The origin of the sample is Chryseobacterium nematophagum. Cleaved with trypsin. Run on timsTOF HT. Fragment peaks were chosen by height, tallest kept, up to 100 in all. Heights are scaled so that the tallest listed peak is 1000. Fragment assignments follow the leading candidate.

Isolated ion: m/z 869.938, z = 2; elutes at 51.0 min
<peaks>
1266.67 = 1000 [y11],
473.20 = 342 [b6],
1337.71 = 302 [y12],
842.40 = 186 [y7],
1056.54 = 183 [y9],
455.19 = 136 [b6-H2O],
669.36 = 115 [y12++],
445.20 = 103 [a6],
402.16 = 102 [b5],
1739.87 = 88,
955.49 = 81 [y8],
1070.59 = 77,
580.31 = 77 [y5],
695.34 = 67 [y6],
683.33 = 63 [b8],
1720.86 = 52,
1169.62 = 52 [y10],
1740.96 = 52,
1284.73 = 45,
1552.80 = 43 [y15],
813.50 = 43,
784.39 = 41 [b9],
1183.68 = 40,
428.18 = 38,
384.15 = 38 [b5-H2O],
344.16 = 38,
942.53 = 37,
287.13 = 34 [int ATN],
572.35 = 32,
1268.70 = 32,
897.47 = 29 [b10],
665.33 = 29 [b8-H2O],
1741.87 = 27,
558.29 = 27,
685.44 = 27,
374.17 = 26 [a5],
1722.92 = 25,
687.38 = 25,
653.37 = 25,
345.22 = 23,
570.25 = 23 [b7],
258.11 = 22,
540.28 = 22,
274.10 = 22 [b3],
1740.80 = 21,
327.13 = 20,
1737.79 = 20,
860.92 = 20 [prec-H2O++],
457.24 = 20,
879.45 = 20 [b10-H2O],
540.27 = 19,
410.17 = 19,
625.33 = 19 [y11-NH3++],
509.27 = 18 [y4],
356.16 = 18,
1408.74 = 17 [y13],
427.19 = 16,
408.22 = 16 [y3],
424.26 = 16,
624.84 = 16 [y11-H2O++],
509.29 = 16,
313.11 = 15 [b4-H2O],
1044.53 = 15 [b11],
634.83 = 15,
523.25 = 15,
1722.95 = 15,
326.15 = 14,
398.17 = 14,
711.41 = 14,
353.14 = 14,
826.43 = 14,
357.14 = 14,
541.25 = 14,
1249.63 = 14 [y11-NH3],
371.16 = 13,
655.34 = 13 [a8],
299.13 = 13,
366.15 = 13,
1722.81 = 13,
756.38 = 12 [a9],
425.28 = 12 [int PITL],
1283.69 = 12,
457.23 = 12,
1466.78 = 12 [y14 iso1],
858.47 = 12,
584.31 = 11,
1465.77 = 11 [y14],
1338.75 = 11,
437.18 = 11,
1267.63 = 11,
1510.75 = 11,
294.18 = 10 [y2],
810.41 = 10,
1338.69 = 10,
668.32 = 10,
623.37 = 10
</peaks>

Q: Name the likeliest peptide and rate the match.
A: GESGAAPITLFDATNFK, probability 0.99

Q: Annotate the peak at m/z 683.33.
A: Peak m/z 683.33 -> b8: the first 8 residues (GESGAAPI), charge 1+.

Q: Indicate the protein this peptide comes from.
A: 3-oxoacyl-[acyl-carrier-protein] synthase 2 (fabF, A0A3M7TJD1), residues 31 to 47.

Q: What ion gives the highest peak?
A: m/z 1266.67 = y11; the last 11 residues (PITLFDATNFK), charge 1+.